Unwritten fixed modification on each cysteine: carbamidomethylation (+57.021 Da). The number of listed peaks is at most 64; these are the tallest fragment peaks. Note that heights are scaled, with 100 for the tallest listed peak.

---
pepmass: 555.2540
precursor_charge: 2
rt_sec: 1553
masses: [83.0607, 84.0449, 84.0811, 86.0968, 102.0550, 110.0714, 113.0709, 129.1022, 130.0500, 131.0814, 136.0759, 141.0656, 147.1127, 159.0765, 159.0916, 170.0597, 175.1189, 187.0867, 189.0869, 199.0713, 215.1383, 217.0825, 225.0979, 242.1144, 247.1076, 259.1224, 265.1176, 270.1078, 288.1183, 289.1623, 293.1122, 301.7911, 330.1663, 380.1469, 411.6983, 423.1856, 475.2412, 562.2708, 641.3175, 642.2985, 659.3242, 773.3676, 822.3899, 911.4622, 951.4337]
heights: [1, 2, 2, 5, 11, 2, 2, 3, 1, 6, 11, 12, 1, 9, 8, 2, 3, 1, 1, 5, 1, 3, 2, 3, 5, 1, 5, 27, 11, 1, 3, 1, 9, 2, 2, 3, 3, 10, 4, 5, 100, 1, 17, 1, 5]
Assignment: ASEYPSWNR
Probability correct: 0.99
Competing matches: none found
Modified residues: none
Elemental formula: C49H68N14O16
Monoisotopic mass: 1108.4938 Da
Precursor mass error: -0.3 ppm
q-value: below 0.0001
Source protein: Uncharacterized protein (SMACR_04310, A0A8S9A1T9)
Taxon: Sordaria macrospora
Measured neutral mass: 1108.493 Da
Residues the ladder does not order: A1-S2
Identified fragments:
84.0449 imm(E-H2O)
102.0550 imm(E)
131.0814 a2
136.0759 imm(Y)
141.0656 b2-H2O
159.0765 b2
159.0916 imm(W)
175.1189 y1
189.0869 internal-SE-CO
199.0713 internal-SE-H2O
217.0825 internal-SE
265.1176 internal-EY-CO
270.1078 b3-H2O
288.1183 b3
289.1623 y2
293.1122 internal-EY
330.1663 y5^2
380.1469 internal-SEY
411.6983 y6^2
475.2412 y3
562.2708 y4
641.3175 y5-H2O
642.2985 y5-NH3
659.3242 y5
822.3899 y6
951.4337 y7

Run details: Origin (species): Sordaria macrospora. Recorded for this sample: strain: R19027 (wild type); genotype: wild type; genome: PRJNA391581; material: mycelium; time: 7 days; medium: BMM liquid medium; method: trypsin digestion, pH 8. Protease used: trypsin.